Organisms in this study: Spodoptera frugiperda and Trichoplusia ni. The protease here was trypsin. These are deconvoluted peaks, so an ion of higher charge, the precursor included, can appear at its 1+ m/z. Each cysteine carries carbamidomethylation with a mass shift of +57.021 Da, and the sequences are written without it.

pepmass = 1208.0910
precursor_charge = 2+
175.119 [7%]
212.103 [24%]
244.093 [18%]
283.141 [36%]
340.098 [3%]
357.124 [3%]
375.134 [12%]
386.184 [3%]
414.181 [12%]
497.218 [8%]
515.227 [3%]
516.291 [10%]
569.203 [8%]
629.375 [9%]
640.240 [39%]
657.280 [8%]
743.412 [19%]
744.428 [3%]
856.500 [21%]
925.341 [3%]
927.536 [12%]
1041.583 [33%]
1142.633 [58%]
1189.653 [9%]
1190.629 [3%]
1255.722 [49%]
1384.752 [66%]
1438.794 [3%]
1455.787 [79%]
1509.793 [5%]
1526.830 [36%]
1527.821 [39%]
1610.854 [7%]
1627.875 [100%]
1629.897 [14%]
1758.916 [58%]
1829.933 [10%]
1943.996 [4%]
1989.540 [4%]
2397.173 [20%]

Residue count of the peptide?
The peptide has 22 residues.

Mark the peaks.
y1 +R = 175.12, y4 +NNL = 516.29, y5 +L = 629.38, y6 +N = 743.41, y7 +L = 856.50, y8 +A = 927.54, y9 +N = 1041.58, y10 +T = 1142.63, y11 +L = 1255.72, y12 +E = 1384.75, y13 +A = 1455.79, y14 +A = 1526.83, y15 +T = 1627.88, y16 +M = 1758.92, y17 +A = 1829.93, y18 +N = 1944.00, b2 +QD = 244.09, b3 +M = 375.13, y14-NH3 = 1509.79, y15-NH3 = 1610.85, b3-H2O = 357.12, b5-NH3 = 569.20, b6-NH3 = 640.24, internal PN = 212.10, internal PNA = 283.14, internal MPNA = 414.18, internal PNAMT = 515.23, y14 M+1 = 1527.82

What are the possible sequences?
QDMPNAMTAAELTNALNLNNLR (confidence 99%)